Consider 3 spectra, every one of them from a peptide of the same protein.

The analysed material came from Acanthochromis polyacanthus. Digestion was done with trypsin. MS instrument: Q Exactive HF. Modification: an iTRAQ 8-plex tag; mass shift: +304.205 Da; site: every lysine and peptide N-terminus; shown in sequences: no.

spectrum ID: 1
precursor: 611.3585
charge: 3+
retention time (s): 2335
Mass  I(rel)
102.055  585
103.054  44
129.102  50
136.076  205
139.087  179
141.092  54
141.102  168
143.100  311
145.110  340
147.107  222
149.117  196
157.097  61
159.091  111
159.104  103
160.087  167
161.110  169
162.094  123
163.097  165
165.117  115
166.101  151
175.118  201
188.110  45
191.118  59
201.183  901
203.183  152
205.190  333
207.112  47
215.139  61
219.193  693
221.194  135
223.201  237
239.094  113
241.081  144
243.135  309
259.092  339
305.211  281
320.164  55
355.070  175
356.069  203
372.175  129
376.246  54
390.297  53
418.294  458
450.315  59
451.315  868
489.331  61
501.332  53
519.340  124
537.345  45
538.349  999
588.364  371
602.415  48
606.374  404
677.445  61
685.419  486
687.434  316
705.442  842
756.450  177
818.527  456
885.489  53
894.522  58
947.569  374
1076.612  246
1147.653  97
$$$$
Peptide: LTSVLEEAFSK (firm)
Assignments:
451.315 y1
538.349 y2
685.419 y3
756.450 y4
885.489 y5
418.294 b1
519.340 b2
606.374 b3
705.442 b4
818.527 b5
947.569 b6
1076.612 b7
1147.653 b8
501.332 b2-H2O
588.364 b3-H2O
687.434 b4-H2O
390.297 a1
677.445 a4
215.139 internal LE-CO
241.081 internal EE-H2O
243.135 internal LE
259.092 internal EE
372.175 internal LEE
102.055 E immonium
305.211 whole tag

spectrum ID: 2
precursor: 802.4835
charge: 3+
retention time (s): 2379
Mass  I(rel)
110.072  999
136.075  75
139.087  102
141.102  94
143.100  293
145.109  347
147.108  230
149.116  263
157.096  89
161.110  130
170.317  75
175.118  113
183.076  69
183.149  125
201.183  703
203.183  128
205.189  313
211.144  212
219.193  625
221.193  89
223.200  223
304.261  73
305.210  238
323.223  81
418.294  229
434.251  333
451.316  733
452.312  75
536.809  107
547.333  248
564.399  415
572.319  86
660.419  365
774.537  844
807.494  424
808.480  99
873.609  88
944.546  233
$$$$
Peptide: ELLFHQALFEVPLLK (firm)
Assignments:
451.316 y1
564.399 y2
774.537 y4
873.609 y5
434.251 b1
547.333 b2
660.419 b3
807.494 b4
944.546 b5
536.809 b6^2+
572.319 b7^2+
183.149 internal PL-CO
211.144 internal PL
110.072 H immonium
305.210 whole tag

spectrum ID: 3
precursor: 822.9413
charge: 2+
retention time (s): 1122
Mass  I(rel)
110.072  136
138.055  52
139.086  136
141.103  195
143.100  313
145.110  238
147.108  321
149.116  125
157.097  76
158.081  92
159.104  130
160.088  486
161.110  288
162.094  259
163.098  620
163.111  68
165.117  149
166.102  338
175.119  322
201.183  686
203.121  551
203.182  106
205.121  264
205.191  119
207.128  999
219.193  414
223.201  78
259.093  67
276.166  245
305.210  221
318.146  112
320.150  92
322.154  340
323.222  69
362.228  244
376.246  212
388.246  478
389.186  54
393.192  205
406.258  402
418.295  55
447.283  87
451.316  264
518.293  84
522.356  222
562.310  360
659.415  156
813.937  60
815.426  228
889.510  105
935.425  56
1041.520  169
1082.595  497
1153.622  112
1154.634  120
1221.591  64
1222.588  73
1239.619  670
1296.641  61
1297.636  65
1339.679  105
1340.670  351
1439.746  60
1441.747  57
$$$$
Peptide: TPTPEPAELETR (firm)
Assignments:
175.119 y1
276.166 y2
518.293 y4
815.426 y7
1041.520 y9
1239.619 y11
406.258 b1
1222.588 y11-NH3
813.937 parent-H2O^2+
305.210 whole tag

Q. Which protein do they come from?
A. Nuclear receptor-binding protein (A0A3Q1F3X3).

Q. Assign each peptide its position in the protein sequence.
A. ELLFHQALFEVPLLK (327-341), TPTPEPAELETR (433-444), LTSVLEEAFSK (509-519).

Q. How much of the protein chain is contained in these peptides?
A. Residue count: 38 covered of 534 total (7%).